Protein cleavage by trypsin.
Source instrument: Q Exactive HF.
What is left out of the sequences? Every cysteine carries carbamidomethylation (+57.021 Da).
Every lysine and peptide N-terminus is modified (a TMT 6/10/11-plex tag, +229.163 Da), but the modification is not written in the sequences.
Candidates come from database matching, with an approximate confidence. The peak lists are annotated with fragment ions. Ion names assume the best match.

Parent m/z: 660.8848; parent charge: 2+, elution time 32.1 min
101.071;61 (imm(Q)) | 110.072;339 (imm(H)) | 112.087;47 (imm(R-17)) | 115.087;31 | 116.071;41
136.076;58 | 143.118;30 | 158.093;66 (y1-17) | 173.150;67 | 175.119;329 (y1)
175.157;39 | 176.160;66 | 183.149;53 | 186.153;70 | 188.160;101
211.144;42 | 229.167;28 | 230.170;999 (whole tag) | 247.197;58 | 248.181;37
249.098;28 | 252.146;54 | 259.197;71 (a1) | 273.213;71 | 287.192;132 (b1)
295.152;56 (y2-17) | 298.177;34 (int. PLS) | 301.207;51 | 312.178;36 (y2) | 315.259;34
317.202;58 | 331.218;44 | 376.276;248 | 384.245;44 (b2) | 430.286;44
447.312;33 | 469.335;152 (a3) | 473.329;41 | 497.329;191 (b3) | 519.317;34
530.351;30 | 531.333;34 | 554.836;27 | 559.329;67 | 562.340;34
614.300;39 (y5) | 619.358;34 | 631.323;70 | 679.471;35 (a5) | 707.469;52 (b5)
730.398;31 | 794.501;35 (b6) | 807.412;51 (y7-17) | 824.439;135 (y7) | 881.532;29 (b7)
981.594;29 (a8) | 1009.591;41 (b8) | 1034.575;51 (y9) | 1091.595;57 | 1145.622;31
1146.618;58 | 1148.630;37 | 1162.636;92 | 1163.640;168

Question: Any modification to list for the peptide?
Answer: No, none to report.

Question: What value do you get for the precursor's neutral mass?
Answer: 1319.755 Da. Working: subtract the proton mass 1.00728 from the m/z, then multiply by 2.

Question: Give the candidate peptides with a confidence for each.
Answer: GPLPLSSQHR, 0.99

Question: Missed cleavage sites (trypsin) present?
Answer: Count: 0.

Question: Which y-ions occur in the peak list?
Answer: y1, y2, y5, y7 and y9.

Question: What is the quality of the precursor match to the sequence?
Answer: Theoretical m/z = 660.8829, thus error = +2.9 ppm.